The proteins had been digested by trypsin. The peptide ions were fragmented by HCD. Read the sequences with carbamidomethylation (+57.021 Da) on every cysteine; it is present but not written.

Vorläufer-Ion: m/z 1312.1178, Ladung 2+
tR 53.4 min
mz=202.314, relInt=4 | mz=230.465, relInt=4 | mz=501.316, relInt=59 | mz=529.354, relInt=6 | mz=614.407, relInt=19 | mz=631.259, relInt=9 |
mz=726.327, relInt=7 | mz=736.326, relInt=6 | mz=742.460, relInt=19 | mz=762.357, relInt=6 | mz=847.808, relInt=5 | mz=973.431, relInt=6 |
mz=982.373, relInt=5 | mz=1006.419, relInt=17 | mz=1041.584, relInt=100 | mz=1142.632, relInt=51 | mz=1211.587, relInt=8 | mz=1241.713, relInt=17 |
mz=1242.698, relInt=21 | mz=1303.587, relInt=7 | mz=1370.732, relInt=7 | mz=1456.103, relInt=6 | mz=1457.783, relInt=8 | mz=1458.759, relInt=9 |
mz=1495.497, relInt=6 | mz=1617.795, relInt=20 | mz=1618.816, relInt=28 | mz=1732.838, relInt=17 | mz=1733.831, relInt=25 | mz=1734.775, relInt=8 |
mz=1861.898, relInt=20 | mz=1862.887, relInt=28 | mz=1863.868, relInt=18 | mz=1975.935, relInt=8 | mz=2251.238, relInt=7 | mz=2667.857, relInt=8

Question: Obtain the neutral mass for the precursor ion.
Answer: The m/z less the proton mass (1.00728), all multiplied by 2, is 2622.221 Da.

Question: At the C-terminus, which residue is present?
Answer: Lysine (K).

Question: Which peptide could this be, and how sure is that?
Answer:
1) TTSEETLEDCSEVTPAMQIPRTK, firm, 99%

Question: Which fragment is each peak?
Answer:
  501.316 y4
  614.407 y5
  742.460 y6
  1041.584 y9
  1142.632 y10
  1241.713 y11
  1370.732 y12
  1457.783 y13
  1617.795 y14
  1732.838 y15
  1861.898 y16
  762.357 b7
  1006.419 b9
  631.259 b6-H2O
  1303.587 prec-NH3++
  1733.831 y15 isotope
  1862.887 y16 isotope

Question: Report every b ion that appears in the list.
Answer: b7 and b9.

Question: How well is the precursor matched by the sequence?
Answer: The calculated value is m/z 1312.1149, and the resulting error is +2.2 ppm.